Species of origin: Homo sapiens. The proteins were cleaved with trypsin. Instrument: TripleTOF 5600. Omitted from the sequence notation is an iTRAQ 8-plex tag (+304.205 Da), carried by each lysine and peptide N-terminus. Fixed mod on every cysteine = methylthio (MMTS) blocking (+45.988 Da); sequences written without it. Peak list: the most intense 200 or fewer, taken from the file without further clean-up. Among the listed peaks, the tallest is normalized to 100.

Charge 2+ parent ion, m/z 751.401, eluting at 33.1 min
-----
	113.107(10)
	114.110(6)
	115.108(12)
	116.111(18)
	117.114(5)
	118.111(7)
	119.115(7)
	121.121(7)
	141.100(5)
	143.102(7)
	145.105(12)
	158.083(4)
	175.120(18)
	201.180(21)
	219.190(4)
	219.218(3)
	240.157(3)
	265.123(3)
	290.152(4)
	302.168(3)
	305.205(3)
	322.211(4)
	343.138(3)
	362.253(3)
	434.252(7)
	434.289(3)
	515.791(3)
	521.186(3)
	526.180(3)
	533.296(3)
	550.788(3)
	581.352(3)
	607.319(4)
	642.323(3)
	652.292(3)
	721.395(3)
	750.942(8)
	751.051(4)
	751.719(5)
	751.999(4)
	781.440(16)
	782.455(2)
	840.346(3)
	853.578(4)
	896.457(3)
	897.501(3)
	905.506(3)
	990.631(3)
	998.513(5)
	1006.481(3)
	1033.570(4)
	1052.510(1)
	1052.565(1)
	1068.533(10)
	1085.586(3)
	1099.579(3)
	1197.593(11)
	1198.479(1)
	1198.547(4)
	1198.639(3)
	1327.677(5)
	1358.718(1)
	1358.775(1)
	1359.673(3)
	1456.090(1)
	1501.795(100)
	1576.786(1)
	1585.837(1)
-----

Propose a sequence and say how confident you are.
1. EATDAIGHLDR, probability 0.99

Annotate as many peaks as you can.
175.120 [y1] | 781.440 [y7] | 896.457 [y8] | 1068.533 [y10] | 434.252 [b1] | 905.506 [b6] | 1099.579 [b8] | 1327.677 [b10] | 290.152 [y5-18^2] | 1501.795 [p] | 113.107 [reporter ion] | 114.110 [reporter ion] | 115.108 [reporter ion] | 116.111 [reporter ion] | 117.114 [reporter ion] | 118.111 [reporter ion] | 119.115 [reporter ion] | 121.121 [reporter ion]

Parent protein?
Interleukin enhancer-binding factor 3 (ILF3, Q12906), residues 298 to 308.

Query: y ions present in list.
y1, y7, y8 and y10.

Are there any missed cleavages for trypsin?
No, none.